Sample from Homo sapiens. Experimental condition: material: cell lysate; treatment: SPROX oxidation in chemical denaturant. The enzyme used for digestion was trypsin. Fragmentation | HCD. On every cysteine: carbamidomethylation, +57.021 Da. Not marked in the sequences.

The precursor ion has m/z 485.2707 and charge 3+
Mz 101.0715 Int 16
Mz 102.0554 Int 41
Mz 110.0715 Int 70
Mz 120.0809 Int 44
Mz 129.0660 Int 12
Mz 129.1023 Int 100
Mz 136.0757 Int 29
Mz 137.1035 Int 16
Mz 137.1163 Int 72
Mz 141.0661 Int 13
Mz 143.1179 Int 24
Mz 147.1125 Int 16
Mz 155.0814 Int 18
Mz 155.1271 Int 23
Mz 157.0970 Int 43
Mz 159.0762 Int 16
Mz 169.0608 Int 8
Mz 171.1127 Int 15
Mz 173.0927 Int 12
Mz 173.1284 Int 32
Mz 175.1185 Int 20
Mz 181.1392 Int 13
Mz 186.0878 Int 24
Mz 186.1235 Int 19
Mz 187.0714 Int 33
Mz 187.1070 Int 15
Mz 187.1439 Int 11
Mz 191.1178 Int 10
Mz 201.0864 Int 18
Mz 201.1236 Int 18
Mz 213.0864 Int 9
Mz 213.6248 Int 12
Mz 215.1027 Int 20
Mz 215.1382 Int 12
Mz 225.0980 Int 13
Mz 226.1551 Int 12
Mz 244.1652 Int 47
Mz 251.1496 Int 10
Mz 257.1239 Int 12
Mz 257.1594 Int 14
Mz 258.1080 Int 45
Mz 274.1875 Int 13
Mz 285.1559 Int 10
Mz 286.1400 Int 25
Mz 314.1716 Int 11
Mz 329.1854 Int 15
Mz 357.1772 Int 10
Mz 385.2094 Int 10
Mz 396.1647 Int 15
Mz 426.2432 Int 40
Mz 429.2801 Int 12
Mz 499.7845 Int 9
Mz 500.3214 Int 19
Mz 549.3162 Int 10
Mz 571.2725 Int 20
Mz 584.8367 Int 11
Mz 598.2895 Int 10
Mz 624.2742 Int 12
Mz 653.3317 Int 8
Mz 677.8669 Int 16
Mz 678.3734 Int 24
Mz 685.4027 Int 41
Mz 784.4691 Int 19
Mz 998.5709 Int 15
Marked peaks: [(129.1023, "a2"), (244.1652, "y2"), (258.1080, "int. GQ[Deamidated]A"), (157.0970, "b2"), (685.4027, "y7"), (286.1400, "b3"), (678.3734, "y14++ isotope"), (571.2725, "b6"), (500.3214, "y5"), (784.4691, "y8"), (101.0715, "immonium Q"), (147.1125, "y1"), (677.8669, "y14++"), (998.5709, "y10"), (257.1594, "int. AGK"), (257.1239, "int. GQA"), (226.1551, "y2-H2O"), (429.2801, "y4"), (584.8367, "y12++"), (314.1716, "int. VDV"), (357.1772, "b4"), (549.3162, "y11++"), (385.2094, "int. AVDV"), (285.1559, "int. VGQ"), (499.7845, "y10++")]
Peptide: VGQ[Deamidated]AVDVVGQAGKPK, 99%
Modified residues: deamidation on Q3 | Elemental formula: C63H108N18O21 | Monoisotopic mass: 1452.7936 Da | Bond coverage: 12 of 14 | Species: Homo sapiens | Precursor neutral mass: 1452.790 Da | Residues whose order the peaks leave open: G9-Q10, G12-K13